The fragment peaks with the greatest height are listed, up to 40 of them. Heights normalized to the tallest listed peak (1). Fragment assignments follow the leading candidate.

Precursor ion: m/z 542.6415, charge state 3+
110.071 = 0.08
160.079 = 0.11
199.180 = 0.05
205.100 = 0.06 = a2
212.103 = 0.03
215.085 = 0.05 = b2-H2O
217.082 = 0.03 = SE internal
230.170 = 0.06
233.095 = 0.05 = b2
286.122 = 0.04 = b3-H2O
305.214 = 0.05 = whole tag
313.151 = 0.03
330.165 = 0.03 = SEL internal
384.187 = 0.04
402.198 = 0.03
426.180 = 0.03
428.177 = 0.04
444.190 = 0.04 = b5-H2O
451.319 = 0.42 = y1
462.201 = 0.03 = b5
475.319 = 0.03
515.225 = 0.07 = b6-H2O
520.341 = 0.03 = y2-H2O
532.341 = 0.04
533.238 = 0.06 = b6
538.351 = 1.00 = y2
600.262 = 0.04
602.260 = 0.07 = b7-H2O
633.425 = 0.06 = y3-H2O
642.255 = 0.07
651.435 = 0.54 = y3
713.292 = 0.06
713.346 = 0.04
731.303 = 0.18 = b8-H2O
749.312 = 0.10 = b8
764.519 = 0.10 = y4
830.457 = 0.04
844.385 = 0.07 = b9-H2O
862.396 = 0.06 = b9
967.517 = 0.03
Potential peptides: {"MTASAASELILSK[TMTpro]": "99%"}
Chemical formula: C64[13C]7H125N15[15N]2O23S
Calculated monoisotopic mass: 1624.9030 Da
Bond coverage: 8 of 12
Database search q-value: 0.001
Protein: Calcium-dependent secretion activator 1 (Cadps, Q62717)
Location: 256-268
Protein's organism: Rattus norvegicus
Measured neutral mass: 1624.903 Da

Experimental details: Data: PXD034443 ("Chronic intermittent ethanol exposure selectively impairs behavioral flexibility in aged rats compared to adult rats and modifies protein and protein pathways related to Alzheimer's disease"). Sample from Rattus norvegicus. Sample details: material: hippocampus; time: young adult (8 weeks old at start); tmt mix: ethanol gavage and water gavage rats; fraction: 24. Peptides were generated by digestion with trypsin. Measured on Q Exactive HF.